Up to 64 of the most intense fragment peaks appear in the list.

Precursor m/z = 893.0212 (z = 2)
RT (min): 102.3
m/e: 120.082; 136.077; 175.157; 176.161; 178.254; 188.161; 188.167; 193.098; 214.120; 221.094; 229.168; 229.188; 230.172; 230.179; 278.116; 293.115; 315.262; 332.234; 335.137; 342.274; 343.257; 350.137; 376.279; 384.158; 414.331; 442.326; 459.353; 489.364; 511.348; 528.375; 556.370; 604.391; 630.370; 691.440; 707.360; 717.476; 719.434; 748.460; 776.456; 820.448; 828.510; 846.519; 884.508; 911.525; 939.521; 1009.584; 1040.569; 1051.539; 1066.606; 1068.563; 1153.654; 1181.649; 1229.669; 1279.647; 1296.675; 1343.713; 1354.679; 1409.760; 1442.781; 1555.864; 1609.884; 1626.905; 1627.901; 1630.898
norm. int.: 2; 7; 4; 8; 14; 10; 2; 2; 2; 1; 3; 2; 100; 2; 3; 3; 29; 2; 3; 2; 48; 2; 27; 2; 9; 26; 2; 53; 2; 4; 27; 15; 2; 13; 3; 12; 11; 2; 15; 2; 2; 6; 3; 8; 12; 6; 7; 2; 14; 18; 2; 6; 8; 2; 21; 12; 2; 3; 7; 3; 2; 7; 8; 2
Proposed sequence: [+229.1629]-LVNYGYEIDLK[+229.1629]
Chance of being right: 0.99
Not ruled out: none in contention
Mods: a TMT 6/10/11-plex tag on the N-terminus and a TMT 6/10/11-plex tag on K11
Chemical formula: C78[13C]8H135N15[15N]2O23
Precursor mass error: +8.5 ppm
Matched intensity: 87%
Cleavages seen: 10 of 10
Source protein: Transcriptional regulator, Crp/Fnr family (Dhaf_2618, B8FVD5)
Precursor neutral mass: 1784.028 Da
Residues whose order the peaks leave open: none
Fragment assignments: 376.279 = y1 +K[+229.1629], 489.364 = y2 +L, 604.391 = y3 +D, 717.476 = y4 +I, 846.519 = y5 +E, 1009.584 = y6 +Y, 1066.606 = y7 +G, 1229.669 = y8 +Y, 1343.713 = y9 +N, 1442.781 = y10 +V, 343.257 = b1 +[+229.1629]-L, 442.326 = b2 +V, 556.370 = b3 +N, 719.434 = b4 +Y, 776.456 = b5 +G, 939.521 = b6 +Y, 1068.563 = b7 +E, 1181.649 = b8 +I, 1296.675 = b9 +D, 1409.760 = b10 +L, 828.510 = y5-H2O, 1051.539 = b7-NH3, 1279.647 = b9-NH3, 315.262 = a1, 414.331 = a2, 528.375 = a3, 691.440 = a4, 748.460 = a5, 911.525 = a6, 1040.569 = a7, 1153.654 = a8, 884.508 = parent-NH3++, 193.098 = internal YG-CO, 214.120 = internal VN, 221.094 = internal YG, 278.116 = internal NY, 293.115 = internal YE, 335.137 = internal NYG, 350.137 = internal GYE, 384.158 = internal YGY, 136.077 = imm. Y, 230.172 = cleaved tag

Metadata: The origin of the sample is Desulfitobacterium hafniense DCB-2. Sample details: strain: DCB-2; material: cells; extract: OFF-Gel peptide fraction; fraction: 02. Digestion protease: trypsin. Acquisition details: instrument Orbitrap Fusion Lumos, fragmentation HCD.